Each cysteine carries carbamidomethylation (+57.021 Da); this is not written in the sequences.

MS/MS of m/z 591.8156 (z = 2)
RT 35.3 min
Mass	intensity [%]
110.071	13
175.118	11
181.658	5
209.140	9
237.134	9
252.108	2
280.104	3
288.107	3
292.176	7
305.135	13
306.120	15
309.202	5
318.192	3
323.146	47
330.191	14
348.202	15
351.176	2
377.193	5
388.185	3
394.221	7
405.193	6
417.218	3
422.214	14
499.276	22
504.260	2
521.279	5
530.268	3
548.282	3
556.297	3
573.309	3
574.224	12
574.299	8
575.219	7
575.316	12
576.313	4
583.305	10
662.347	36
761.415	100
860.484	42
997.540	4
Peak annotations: [(175.118, "y1"), (575.316, "y5"), (662.347, "y6"), (761.415, "y7"), (860.484, "y8"), (997.540, "y9"), (499.276, "y9^2+"), (556.297, "y10^2+"), (323.146, "b3"), (422.214, "b4"), (521.279, "b5"), (388.185, "y3-NH3"), (305.135, "b3-H2O"), (306.120, "b3-NH3"), (504.260, "b5-NH3"), (394.221, "a4"), (583.305, "prec-NH3^2+"), (209.140, "int HV-CO"), (237.134, "int HV"), (252.108, "int NH"), (351.176, "int NHV"), (110.071, "immonium H")]
Putative peptide: ANHVVSGITER (almost certain)
PTMs: none | Calculated mass: 1181.6153 Da | Precursor error: +1.2 ppm | Explained intensity: 78% | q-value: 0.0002 | Protein: ESX-3 secretion system protein EccA3 (eccA3, P9WPI3) | Protein's organism: Mycobacterium tuberculosis | Observed mass: 1181.617 Da

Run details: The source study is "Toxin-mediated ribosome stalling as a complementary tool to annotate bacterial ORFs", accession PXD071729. In terms of species, the sample is from Mycobacterium tuberculosis H37Rv. Digested with trypsin. Data acquired on Orbitrap Eclipse.